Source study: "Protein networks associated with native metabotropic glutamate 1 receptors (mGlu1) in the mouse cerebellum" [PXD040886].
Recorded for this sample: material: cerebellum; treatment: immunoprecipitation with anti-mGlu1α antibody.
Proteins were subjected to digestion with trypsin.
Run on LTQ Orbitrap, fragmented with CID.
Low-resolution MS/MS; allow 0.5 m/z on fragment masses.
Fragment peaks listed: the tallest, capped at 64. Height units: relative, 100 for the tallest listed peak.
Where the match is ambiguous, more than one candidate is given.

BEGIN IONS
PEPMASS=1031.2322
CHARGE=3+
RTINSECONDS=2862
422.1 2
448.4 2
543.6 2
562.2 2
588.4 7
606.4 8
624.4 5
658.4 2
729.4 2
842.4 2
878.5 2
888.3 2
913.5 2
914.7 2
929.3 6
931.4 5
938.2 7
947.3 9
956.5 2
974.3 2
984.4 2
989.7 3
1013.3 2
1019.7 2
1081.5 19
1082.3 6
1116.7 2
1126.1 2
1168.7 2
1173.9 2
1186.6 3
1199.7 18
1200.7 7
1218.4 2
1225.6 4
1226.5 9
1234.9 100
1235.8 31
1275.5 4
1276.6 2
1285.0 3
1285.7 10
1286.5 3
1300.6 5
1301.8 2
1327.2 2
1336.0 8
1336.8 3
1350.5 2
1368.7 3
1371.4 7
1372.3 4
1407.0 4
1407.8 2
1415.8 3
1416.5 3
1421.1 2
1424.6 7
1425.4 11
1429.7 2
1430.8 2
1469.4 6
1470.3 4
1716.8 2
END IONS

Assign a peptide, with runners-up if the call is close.
GPPVATTPPLPPHLSAEETPLFLADSVIPK [probable]

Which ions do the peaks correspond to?
658.4: y(6), 842.4: y(8), 989.7: y(9), 1199.7: y(11), 1300.6: y(12), 1429.7: y(13), 1716.8: y(16), 1081.5: y(20)^2+, 1234.9: y(23)^2+, 1285.0: y(24)^2+, 1336.0: y(25)^2+, 1371.4: y(26)^2+, 1469.4: y(28)^2+, 624.4: b(7), 931.4: b(10), 947.3: b(19)^2+, 1424.6: b(28)^2+, 1225.6: y(23)-H2O^2+, 1226.5: y(23)-NH3^2+, 606.4: b(7)-H2O, 913.5: b(10)-H2O, 1415.8: b(28)-H2O^2+, 914.7: b(10)-H2O 13C, 1200.7: y(11) 13C, 1301.8: y(12) 13C, 1430.8: y(13) 13C

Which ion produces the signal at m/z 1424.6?
That's b(28)^2+ at m/z 1424.6, in other words the first 28 residues (GPPVATTPPLPPHLSAEETPLFLADSVI), charge 2+.

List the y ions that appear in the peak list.
y6, y8, y9, y11, y12, y13, y16, y20, y23, y24, y25, y26 and y28.

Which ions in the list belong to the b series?
b7, b10, b19 and b28.

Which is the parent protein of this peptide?
Metabotropic glutamate receptor 1 (Grm1, P97772), residues 982 to 1011.